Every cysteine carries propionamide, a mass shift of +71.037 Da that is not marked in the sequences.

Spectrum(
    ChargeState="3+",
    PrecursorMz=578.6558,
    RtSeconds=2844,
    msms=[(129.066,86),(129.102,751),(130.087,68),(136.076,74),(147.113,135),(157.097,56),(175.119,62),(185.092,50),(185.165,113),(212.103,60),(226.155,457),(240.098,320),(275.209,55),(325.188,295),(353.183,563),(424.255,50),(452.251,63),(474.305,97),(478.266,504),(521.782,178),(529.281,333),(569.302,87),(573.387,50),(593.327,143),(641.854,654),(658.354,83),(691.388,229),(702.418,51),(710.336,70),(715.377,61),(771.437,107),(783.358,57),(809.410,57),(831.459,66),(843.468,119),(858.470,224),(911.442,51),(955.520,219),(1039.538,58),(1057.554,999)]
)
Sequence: (pyro)-EQIVPKPEEEVAQKK
Chance of being right: 0.75
Also possible: -
Annotation: y1 +K = 147.113, y2 +K = 275.209, y4 +AQ = 474.305, y6 +EV = 702.418, y7 +E = 831.459, y9 +PE = 1057.554, y9++ = 529.281, y10++ +K = 593.327, y11++ +P = 641.854, y12++ +V = 691.388, b2 +(pyro)-EQ = 240.098, b3 +I = 353.183, b4 +V = 452.251, y1-H2O = 129.102, y1-NH3 = 130.087, y9-H2O = 1039.538, a2 = 212.103, a3 = 325.188, a4 = 424.255, internal PK = 226.155, internal PKPEEE = 710.336

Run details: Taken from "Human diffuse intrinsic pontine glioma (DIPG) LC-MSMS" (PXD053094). Material from Homo sapiens was analysed. The study examines how H3.3K27M oncohistones drive CREB5/ID1 expression to sustain stem-like states in diffuse intrinsic pontine glioma cells, and how CREB5 cooperates with BRG1. Flag-tag immunoprecipitation coupled with mass spectrometry was used to identify interaction partners of a Flag-tagged bait, compared with an empty-vector control. Experimental condition: material: anti-Flag immunoprecipitate from whole-cell lysate; extract: Flag affinity pull-down, SDS-PAGE gel bands. The peptides result from digestion with trypsin. Fragmentation was carried out by HCD, with Q Exactive HF as the instrument.